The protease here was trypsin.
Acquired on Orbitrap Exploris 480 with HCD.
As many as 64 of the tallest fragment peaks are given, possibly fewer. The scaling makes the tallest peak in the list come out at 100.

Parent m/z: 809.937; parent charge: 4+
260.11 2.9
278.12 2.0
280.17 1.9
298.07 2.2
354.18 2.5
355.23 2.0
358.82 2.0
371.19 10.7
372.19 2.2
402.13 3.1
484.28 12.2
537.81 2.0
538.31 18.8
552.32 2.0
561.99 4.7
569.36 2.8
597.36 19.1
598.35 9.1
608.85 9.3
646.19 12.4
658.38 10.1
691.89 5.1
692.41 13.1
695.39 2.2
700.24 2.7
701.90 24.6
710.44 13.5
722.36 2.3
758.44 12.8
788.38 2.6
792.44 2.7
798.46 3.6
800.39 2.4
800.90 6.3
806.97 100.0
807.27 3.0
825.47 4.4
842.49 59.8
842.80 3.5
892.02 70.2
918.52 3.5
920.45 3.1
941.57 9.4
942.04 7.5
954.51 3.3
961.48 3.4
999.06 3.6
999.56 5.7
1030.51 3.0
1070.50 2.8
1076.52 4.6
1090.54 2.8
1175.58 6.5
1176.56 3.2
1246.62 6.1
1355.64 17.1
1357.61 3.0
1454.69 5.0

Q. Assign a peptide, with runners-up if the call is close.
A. IEQLLLDEDGNDVVAPLSVAARPAAPAPAAPR (99%)

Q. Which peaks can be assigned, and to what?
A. 355.23 [internal QLL] | 371.19 [b3] | 402.13 [internal DGND] | 484.28 [b4] | 537.81 [y11(2+)] | 538.31 [y17(3+)] | 561.99 [y18(3+)] | 597.36 [b5] | 608.85 [y13(2+)] | 658.38 [y14(2+)] | 701.90 [y15(2+)] | 710.44 [b6] | 758.44 [y16(2+)] | 798.46 [y17-17(2+)] | 806.97 [y17(2+)] | 825.47 [b7] | 842.49 [y18(2+)] | 892.02 [y19(2+)] | 918.52 [y10] | 941.57 [y20(2+)] | 954.51 [b8] | 999.06 [y21(2+)] | 999.56 [y21(2+) M+1] | 1355.64 [b12] | 1454.69 [b13]